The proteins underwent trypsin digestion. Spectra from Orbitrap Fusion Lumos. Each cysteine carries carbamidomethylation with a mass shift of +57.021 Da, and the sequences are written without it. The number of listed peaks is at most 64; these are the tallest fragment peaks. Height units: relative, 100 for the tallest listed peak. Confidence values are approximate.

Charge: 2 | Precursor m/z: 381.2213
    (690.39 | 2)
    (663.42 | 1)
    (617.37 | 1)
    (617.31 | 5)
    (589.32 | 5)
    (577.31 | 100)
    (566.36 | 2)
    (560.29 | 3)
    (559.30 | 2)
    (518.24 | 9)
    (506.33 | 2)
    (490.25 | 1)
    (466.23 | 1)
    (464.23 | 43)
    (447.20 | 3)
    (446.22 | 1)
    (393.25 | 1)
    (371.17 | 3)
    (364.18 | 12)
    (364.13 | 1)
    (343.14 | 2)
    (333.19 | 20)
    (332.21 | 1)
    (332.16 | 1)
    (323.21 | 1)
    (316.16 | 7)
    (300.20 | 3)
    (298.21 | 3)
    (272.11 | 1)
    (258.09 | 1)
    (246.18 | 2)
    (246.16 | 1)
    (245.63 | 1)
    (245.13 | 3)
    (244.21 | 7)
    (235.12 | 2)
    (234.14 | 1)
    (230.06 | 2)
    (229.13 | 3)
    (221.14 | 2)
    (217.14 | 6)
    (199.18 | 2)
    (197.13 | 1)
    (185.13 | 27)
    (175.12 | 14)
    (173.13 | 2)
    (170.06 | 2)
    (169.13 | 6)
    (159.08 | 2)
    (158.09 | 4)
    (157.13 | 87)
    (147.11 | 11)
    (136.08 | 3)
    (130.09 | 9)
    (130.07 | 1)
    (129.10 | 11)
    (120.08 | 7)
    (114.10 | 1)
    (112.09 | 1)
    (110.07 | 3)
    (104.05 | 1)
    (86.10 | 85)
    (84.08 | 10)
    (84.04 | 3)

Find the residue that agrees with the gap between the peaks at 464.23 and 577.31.
The observed gap, 113.08, agrees with the residue mass of leucine or isoleucine (L/I), 113.08.

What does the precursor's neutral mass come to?
By the relation M = (m/z − 1.00728) × 2, M is 760.428 Da.

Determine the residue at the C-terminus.
R, arginine.

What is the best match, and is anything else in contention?
AILMSAR
Assignment confidence: near certain, 99%

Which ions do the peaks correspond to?
* 577.31 = y5
* 157.13 = a2
* 86.10 = immonium L/I
* 464.23 = y4
* 185.13 = b2
* 333.19 = y3
* 175.12 = y1
* 316.16 = y3-NH3
* 217.14 = int LM-CO
* 158.09 = y1-NH3
* 245.13 = int LM
* 560.29 = y5-NH3
* 298.21 = b3
* 447.20 = y4-NH3
* 229.13 = y2-NH3
* 159.08 = int SA
* 690.39 = y6
* 559.30 = y5-H2O
* 446.22 = y4-H2O
* 246.16 = y2
* 104.05 = immonium M
* 332.16 = int LMS
* 112.09 = immonium R-NH3

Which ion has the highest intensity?
m/z 577.31 is labelled y5, which refers to the last 5 residues (LMSAR), charge 1+.

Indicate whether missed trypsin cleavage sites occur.
Zero missed sites.

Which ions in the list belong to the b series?
b2 and b3.